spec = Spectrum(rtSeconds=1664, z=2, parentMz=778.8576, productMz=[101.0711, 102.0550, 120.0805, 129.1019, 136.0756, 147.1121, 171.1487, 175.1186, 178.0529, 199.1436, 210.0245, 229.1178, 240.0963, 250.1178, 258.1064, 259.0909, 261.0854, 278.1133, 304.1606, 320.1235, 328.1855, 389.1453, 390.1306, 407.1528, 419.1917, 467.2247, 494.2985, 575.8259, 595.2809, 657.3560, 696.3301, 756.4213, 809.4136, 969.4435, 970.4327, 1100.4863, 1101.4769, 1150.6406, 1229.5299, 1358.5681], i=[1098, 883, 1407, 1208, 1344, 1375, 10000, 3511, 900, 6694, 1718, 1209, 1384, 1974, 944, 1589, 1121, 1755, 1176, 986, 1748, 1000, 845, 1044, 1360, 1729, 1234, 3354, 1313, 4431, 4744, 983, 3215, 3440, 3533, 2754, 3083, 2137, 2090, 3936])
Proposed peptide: VVEQ(+0.98)MC(+57.02)ITQYER
ID confidence: 0.99
Mods: deamidation on Q4 and carbamidomethylation on C6
Calculated monoisotopic mass: 1555.7011 Da
Explained intensity: 59%
Backbone bonds with an ion: 10 of 11
Protein match: Major prion protein (PRNP, P04156)
Position in protein: 209-220
Taxon: Homo sapiens
Neutral mass: 1555.701 Da
Residues whose order the peaks leave open: none
Labelled peaks: 171.1487 = a2, 199.1436 = b2, 696.3301 = y5, 1358.5681 = y10, 175.1186 = y1, 969.4435 = y7, 809.4136 = y6, 1100.4863 = y8, 1229.5299 = y9, 328.1855 = b3, 467.2247 = y3, 259.0909 = int EQ(+0.98), 136.0756 = immonium Y, 595.2809 = y4, 229.1178 = int VE, 304.1606 = y2, 101.0711 = immonium Q, 102.0550 = immonium E, 390.1306 = int EQ(+0.98)M

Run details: The sample comes from Homo sapiens. Conditions of this sample: run type: fraction series; material: post-mortem brain tissue; clinical group: dementia; fraction: ERLIC fraction 05. Enzyme: trypsin. Acquired with HCD fragmentation.